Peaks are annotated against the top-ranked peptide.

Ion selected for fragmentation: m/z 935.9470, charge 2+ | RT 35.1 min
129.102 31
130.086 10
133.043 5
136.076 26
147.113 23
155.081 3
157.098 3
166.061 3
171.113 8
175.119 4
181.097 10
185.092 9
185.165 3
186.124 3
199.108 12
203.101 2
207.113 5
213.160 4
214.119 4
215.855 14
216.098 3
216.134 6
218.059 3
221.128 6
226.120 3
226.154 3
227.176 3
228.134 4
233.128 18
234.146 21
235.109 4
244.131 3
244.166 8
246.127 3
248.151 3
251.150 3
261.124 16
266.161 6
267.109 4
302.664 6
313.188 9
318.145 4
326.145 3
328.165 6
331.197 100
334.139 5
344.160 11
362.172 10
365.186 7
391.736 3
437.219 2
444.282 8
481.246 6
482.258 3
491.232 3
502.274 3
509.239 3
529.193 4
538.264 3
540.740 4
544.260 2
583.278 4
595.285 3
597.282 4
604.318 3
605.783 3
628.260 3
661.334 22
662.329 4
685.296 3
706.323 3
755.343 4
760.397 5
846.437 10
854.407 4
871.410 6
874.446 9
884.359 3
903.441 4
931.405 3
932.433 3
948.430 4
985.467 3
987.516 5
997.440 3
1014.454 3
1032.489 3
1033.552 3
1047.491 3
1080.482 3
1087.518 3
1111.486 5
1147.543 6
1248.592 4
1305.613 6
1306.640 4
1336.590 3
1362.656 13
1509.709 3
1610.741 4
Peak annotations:
| m/z | ion |
|---|---|
| 129.102 | y1-H2O+ |
| 130.086 | y1-NH3+ |
| 133.043 | immonium C(cam) |
| 136.076 | immonium Y |
| 147.113 | y1+ |
| 157.098 | int(VG) |
| 171.113 | int(PT-CO) |
| 181.097 | int(PT-H2O) |
| 185.092 | int(PS) |
| 186.124 | int(NV-CO) |
| 199.108 | int(PT) |
| 214.119 | int(NV) |
| 216.098 | int(GGT) |
| 216.134 | y2-H2O+ |
| 218.059 | int(GC(cam)) |
| 228.134 | int(LN) |
| 233.128 | a2+ |
| 234.146 | y2+ |
| 261.124 | b2+ |
| 313.188 | y3-H2O+ |
| 331.197 | y3+ |
| 344.160 | b3-H2O+ |
| 362.172 | b3+ |
| 444.282 | y4+ |
| 481.246 | a4+ |
| 491.232 | b4-H2O+ |
| 509.239 | b4+ |
| 604.318 | y5+ |
| 661.334 | y6+ |
| 706.323 | b7-H2O+ |
| 760.397 | y7+ |
| 854.407 | y16++ |
| 874.446 | y8+ |
| 884.359 | b8+ |
| 987.516 | y9+ |
| 997.440 | b9+ |
| 1111.486 | b10+ |
| 1147.543 | y10+ |
| 1248.592 | y11+ |
| 1305.613 | y12+ |
| 1362.656 | y13+ |
| 1509.709 | y14+ |
| 1610.741 | y15+ |
Leading candidate: YPTFGGTC(cam)LNVGC(cam)IPSK
Match probability: 99%
Mods: carbamidomethylation on C8 and carbamidomethylation on C13
Theoretical neutral mass: 1869.8753 Da
Error: +2.2 ppm
Backbone bonds with an ion: 16 of 16
Species: Echinococcus multilocularis
Neutral mass: 1869.879 Da
Order taken from the database: none

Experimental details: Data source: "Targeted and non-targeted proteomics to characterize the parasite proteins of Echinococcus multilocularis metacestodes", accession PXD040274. organism=Echinococcus multilocularis. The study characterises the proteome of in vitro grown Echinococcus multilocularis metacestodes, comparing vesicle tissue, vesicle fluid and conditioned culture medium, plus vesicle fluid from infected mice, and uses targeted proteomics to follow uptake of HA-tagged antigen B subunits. Vesicle tissue lysed in 8 M urea, reduced, alkylated, short SDS-PAGE, lane cut into five slices, in-gel trypsin digestion; nanoLC C18 40-min gradient on Q Exactive, data-dependent top-10 label-free acquisition. Cleaved with trypsin. Spectra were acquired by HCD fragmentation.